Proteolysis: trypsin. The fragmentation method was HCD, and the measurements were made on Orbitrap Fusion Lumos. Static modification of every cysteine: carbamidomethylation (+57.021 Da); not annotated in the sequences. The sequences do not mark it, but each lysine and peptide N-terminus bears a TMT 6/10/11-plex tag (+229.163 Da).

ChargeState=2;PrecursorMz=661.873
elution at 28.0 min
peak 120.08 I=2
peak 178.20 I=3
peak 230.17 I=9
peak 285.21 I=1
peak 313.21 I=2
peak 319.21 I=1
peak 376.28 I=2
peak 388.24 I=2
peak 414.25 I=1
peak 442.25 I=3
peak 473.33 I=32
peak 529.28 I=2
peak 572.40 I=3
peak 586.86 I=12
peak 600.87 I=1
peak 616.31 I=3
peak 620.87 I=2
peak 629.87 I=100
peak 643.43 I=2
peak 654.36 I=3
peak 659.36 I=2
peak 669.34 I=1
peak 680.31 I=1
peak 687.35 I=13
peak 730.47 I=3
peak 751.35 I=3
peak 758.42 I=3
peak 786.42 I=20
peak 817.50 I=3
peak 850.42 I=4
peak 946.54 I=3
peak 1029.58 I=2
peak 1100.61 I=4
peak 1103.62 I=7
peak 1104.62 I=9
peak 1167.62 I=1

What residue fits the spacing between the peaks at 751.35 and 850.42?
The step is 99.07; valine (V) has residue mass 99.07 and matches it.

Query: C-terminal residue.
K, that is, lysine.

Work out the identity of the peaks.
376.28  y1+
473.33  y2+
572.40  y3+
643.43  y4+
730.47  y5+
817.50  y6+
946.54  y7+
680.31  b4+
751.35  b5+
850.42  b6+
442.25  b2-CH4SO+
529.28  b3-CH4SO+
616.31  b4-CH4SO+
687.35  b5-CH4SO+
786.42  b6-CH4SO+
629.87  parent-CH4SO++
230.17  tag ion

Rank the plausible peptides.
1. M[Oxidation]ESSAVPK, probability 99%

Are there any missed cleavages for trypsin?
No missed cleavages.

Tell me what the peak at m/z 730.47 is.
mz=730.47; ion=y5+; description=the last 5 residues (SAVPK), charge 1+

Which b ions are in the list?
b4, b5 and b6.